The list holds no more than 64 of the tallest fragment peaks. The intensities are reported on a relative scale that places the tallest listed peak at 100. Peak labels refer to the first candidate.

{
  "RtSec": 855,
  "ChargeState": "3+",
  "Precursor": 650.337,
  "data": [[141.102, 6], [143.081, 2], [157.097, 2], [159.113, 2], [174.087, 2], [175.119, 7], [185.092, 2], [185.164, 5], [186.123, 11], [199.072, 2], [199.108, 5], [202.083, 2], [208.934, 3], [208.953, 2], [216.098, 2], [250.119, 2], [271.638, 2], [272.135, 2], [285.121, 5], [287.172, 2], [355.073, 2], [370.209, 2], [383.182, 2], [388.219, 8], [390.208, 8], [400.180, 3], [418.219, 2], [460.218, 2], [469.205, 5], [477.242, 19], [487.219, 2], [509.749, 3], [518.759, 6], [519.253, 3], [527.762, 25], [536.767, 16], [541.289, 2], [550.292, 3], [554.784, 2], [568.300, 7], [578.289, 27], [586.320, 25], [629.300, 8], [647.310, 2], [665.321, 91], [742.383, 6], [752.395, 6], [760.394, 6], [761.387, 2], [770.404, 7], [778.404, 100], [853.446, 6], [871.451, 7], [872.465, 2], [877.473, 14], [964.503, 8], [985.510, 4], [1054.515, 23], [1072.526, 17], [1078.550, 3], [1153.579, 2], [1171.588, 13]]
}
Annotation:
m/z 175.119: y1 +R
m/z 390.208: y3 +TN
m/z 477.242: y4 +S
m/z 578.289: y5 +T
m/z 665.321: y6 +S
m/z 778.404: y7 +L
m/z 877.473: y8 +V
m/z 964.503: y9 +S
m/z 1078.550: y10 +N
m/z 186.123: b1 +[+57.0215]-K
m/z 287.172: b2 +T
m/z 388.219: b3 +T
m/z 586.320: b5 +PT
m/z 770.404: b7 +PS
m/z 871.451: b8 +T
m/z 1072.526: b10 +NS
m/z 536.767: b10(2+)
m/z 1171.588: b11 +V
m/z 272.135: y2-17
m/z 460.218: y4-17
m/z 647.310: y6-18
m/z 760.394: y7-18
m/z 370.209: b3-18
m/z 752.395: b7-18
m/z 853.446: b8-18
m/z 1054.515: b10-18
m/z 527.762: b10-18(2+)
m/z 1153.579: b11-18
m/z 157.097: internal PS-28
m/z 174.087: internal NS-28
m/z 185.092: internal PS
m/z 199.108: internal TP
m/z 202.083: internal NS
m/z 216.098: internal TN
m/z 400.180: internal PSTN
Assignment: [+57.0215]-KTTPTPSTNSVLSTSTNR, 0.55 or K[+57.0215]TTPTPSTNSVLSTSTNR, 0.35
From protein: Serine/threonine-protein kinase MARK2 (MARK2, Q7KZI7)
Position in protein: 465-482
Species: Homo sapiens
Neutral mass: 1947.989 Da

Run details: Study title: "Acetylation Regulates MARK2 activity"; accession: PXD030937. The biological material was derived from Homo sapiens. Recorded for this sample: strain: 293A; material: immunopurified MARK2 gel band from transfected cells; genotype: MARK2-K82R (kinase inactive) overexpression. Proteins were proteolysed with trypsin. The mass spectrometer used was Q Exactive HF, with HCD as the fragmentation method.